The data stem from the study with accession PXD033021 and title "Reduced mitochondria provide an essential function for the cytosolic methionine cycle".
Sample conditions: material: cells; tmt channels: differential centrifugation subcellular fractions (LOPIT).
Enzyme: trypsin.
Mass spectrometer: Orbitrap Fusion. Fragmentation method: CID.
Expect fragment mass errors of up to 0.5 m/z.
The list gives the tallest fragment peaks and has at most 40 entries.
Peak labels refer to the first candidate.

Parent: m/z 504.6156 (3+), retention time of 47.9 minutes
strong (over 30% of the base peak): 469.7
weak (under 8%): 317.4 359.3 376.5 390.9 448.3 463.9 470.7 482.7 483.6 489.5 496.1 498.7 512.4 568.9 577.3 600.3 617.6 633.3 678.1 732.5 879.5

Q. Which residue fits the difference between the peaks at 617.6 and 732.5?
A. The separation is 114.9, consistent with aspartate (D) at residue mass 115.0.

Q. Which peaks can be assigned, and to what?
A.
376.5  y1 +K(tmt)
489.5  y2 +I
617.6  y3 +Q
732.5  y4 +D
879.5  y5 +F
633.3  b3 +(tmt)-EHH
317.4  b3 2+
390.9  b4 2+ +F
448.3  b5 2+ +D
498.7  prec-H2O 3+

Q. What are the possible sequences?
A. {"(tmt)-EHHFDQIK(tmt)": "99%"}